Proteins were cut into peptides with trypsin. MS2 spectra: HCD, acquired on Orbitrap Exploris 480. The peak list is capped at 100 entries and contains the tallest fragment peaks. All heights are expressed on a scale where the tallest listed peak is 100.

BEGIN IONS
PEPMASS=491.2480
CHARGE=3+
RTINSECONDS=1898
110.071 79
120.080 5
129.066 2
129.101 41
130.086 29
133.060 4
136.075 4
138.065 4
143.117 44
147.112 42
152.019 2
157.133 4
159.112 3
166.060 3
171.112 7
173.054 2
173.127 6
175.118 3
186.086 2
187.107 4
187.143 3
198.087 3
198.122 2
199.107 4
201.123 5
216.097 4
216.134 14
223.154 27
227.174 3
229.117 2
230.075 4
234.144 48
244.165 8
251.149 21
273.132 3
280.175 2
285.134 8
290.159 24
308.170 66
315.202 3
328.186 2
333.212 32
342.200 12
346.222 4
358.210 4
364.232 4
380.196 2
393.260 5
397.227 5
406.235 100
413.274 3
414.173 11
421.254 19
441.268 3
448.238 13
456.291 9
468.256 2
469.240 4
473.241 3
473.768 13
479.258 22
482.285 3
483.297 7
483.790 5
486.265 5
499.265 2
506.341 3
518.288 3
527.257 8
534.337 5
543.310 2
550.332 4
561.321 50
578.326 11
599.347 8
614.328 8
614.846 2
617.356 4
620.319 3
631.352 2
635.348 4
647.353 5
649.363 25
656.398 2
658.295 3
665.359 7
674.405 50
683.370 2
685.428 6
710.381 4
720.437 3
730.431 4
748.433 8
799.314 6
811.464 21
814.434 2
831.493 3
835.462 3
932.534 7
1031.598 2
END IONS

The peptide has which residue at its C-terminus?
That is lysine (K).

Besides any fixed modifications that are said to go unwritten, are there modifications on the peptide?
None.

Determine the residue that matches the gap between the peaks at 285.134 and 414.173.
Gap: 129.039 | Match: glutamate (E) | Residue mass: 129.043

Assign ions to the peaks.
110.071 = H immonium, 120.080 = F immonium, 129.101 = y_1-H2O, 130.086 = y_1-NH3, 147.112 = y_1, 244.165 = y_2, 285.134 = b_2, 358.210 = y_3, 414.173 = b_3, 468.256 = y_4-H2O, 469.240 = y_4-NH3, 473.241 = y_8²⁺, 486.265 = y_4, 499.265 = a_4, 527.257 = b_4, 599.347 = y_5, 658.295 = b_5, 710.381 = y_6-NH3, 814.434 = y_7

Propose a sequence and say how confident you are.
FHELMSQLQNPK (secure, 99%)
Probably co-isolated: GIHILDVSK, charge 2, m/z 491.29; its peaks: 171.112 = b_2, 234.144 = y_2, 308.170 = b_3, 333.212 = y_3, 421.254 = b_4, 448.238 = y_4, 534.337 = b_5, 561.321 = y_5, 649.363 = b_6, 674.405 = y_6, 748.433 = b_7, 811.464 = y_7, 835.462 = b_8